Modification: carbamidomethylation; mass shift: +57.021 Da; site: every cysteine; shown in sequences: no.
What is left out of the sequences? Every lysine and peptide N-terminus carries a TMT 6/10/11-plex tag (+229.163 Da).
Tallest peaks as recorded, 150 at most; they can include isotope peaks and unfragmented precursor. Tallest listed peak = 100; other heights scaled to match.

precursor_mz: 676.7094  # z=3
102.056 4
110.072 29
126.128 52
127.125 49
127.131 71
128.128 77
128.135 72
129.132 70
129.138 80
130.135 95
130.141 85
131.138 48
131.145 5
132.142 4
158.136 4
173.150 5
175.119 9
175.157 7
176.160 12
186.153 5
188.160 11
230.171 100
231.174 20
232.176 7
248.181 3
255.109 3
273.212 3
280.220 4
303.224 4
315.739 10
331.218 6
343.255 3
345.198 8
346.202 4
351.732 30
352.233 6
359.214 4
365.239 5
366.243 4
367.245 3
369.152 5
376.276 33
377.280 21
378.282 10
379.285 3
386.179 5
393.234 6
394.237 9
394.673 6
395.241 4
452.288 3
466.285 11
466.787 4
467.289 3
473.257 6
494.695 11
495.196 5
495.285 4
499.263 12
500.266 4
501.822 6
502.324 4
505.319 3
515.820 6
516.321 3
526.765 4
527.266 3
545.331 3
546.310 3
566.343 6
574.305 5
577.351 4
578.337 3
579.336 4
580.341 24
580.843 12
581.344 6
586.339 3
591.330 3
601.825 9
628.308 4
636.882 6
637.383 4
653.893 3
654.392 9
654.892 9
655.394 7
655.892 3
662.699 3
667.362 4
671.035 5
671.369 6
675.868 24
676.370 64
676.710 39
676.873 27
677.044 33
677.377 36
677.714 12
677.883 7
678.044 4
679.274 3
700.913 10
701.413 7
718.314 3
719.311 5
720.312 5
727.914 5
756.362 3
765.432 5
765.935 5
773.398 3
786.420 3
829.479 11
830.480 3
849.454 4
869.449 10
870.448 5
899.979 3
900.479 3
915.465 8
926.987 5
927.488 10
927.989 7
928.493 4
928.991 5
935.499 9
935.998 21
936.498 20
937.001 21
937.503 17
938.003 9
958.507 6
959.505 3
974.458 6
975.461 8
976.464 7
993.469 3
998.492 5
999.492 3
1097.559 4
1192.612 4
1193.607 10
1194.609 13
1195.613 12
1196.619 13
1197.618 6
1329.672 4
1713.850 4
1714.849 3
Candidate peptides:
- TNEKVELQELND(-18.01)R - 90%
Modified residues: dehydration on D12 | Elemental formula: C81[13C]8H148N22[15N]2O29 | Mass error: +0.5 ppm | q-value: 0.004
Peak labels: 102.056 immonium E; 126.128 reporter; 127.125 reporter; 127.131 reporter; 128.128 reporter; 128.135 reporter; 129.132 reporter; 129.138 reporter; 130.135 reporter; 130.141 reporter; 131.138 reporter; 131.145 reporter; 132.142 reporter+i; 175.119 y(1); 230.171 tag ion; 231.174 tag ion+i; 232.176 tag ion+2i; 255.109 y(2)-NH3; 303.224 a(1); 331.218 b(1); 369.152 y(3)-NH3; 386.179 y(3); 466.285 b(4)^2; 466.787 b(4)^2+i; 467.289 b(4)^2+2i; 499.263 y(4); 500.266 y(4)+i; 515.820 b(5)^2; 516.321 b(5)^2+i; 546.310 a(3); 574.305 b(3); 580.341 b(6)^2; 580.843 b(6)^2+i; 581.344 b(6)^2+2i; 628.308 y(5); 636.882 b(7)^2; 637.383 b(7)^2+i; 671.035 precursor-NH3^3; 671.369 precursor-NH3^3+i; 676.710 precursor^3; 677.044 precursor^3+i; 677.377 precursor^3+2i; 677.714 precursor^3+3i; 700.913 b(8)^2; 701.413 b(8)^2+i; 727.914 y(10)^2; 756.362 y(6); 765.432 b(9)^2; 765.935 b(9)^2+i; 849.454 y(12)^2; 869.449 y(7); 870.448 y(7)+i; 998.492 y(8); 999.492 y(8)+i; 1097.559 y(9)

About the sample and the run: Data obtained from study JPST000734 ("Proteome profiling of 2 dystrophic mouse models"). Species: Mus musculus. Experimental condition: strain: C57BL/6 background; material: tibialis anterior muscle; health: mixed: healthy and Duchenne muscular dystrophy models; time: 80 weeks of age; multiplexed genotypes: wild type, mdx, mdx52 (3 mice each); fraction: IEF fraction 45. Digestion: trypsin. Recorded with HCD fragmentation (instrument: Q Exactive).